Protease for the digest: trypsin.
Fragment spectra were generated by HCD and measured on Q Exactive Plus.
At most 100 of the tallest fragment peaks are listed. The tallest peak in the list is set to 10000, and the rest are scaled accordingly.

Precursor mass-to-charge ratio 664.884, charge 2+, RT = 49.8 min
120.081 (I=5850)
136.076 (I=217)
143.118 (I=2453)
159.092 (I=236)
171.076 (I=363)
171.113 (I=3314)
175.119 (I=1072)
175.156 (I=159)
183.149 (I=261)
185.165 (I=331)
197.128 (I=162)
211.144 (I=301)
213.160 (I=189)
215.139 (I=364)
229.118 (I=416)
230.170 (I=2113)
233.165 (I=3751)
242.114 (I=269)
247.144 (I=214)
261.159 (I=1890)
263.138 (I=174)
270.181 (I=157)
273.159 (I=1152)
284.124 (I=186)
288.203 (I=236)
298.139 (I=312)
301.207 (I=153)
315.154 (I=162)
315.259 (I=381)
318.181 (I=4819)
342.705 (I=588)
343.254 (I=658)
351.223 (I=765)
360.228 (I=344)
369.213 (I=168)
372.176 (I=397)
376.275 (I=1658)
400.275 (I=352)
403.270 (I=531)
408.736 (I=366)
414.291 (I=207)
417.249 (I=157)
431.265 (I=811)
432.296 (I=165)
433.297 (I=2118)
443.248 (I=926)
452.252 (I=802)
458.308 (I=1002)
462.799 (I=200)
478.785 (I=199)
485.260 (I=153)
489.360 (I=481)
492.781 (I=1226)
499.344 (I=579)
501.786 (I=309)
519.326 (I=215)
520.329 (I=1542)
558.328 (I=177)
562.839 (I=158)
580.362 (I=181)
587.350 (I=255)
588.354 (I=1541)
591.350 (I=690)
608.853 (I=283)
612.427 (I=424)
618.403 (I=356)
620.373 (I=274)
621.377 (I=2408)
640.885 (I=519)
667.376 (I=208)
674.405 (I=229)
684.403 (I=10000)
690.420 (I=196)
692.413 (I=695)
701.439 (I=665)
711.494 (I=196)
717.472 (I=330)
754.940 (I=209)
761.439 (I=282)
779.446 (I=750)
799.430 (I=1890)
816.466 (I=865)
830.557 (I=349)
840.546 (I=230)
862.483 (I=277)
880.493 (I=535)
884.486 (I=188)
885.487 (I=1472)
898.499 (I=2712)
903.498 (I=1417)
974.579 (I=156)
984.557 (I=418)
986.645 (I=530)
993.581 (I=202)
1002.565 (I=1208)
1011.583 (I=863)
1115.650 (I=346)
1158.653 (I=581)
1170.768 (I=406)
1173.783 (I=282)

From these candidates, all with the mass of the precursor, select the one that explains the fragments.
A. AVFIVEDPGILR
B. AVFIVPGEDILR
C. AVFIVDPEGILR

AVFIVDPEGILR, option C. Series b and y, matched ions: 10 for A, 10 for B and 13 for C.

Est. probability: 99%
Peak identities: [(120.08, "F immonium"), (143.12, "a2"), (171.11, "b2"), (175.12, "y1"), (185.17, "internal IV-CO"), (213.16, "internal IV"), (233.17, "internal FI-CO"), (247.14, "internal VF"), (261.16, "internal FI"), (284.12, "internal PEG"), (288.20, "y2"), (318.18, "b3"), (342.71, "y6++"), (360.23, "internal VFI"), (403.27, "a4"), (431.27, "b4"), (458.31, "y4"), (587.35, "y5"), (667.38, "y6-NH3"), (684.40, "y6"), (799.43, "y7"), (880.49, "y8-H2O"), (898.50, "y8"), (993.58, "y9-H2O"), (1011.58, "y9"), (1158.65, "y10")]